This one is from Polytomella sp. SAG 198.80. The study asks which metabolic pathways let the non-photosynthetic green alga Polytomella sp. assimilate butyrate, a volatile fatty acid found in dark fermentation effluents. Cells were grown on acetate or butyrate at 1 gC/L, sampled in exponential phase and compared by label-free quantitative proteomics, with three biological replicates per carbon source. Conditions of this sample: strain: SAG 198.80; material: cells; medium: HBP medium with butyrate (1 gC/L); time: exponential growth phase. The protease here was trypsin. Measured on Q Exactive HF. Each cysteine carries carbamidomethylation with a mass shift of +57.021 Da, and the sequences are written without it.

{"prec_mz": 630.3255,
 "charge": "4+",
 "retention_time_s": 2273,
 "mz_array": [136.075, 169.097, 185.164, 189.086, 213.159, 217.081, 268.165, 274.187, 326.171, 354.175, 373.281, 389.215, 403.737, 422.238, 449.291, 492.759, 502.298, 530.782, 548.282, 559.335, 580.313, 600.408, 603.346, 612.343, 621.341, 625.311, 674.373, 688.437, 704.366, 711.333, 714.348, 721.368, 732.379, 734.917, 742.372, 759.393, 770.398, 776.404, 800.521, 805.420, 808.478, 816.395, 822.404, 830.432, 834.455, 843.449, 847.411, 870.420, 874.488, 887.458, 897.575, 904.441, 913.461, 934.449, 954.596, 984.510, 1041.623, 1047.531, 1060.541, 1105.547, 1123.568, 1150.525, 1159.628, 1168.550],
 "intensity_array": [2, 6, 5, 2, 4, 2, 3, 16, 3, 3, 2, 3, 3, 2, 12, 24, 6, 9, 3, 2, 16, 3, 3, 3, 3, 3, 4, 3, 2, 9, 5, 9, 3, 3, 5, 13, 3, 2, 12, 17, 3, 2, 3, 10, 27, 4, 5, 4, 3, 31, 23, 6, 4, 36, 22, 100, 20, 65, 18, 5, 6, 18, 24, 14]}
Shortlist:
1. GSPLEKYEYTVPAVPGAQEIDVR - 0.90
Mods: none | Molecular formula: C113H176N28O37 | Monoisotopic mass: 2517.2751 Da | Error: -0.9 ppm | Share of listed intensity explained: 35% | Backbone bonds with an ion: 9 of 22 | Measured neutral mass: 2517.273 Da
Interpreted peaks: 984.510 y9; 887.458 y8; 492.759 y9++; 274.187 y2; 1168.550 b10; 759.393 y6; 830.432 y7; 904.441 b8; 502.298 y4; 742.372 y6-NH3; 268.165 int. VPA; 389.215 y3; 625.311 b11-H2O++; 354.175 int. PGAQ; 136.075 imm(Y); 422.238 int. PAVPG
Looks chimeric with: DTSGPSLNILIK/2 at m/z 629.36, with 217.081 b2; 373.281 y3; 600.408 y5; 800.521 y7; 897.575 y8; 954.596 y9; 1041.623 y10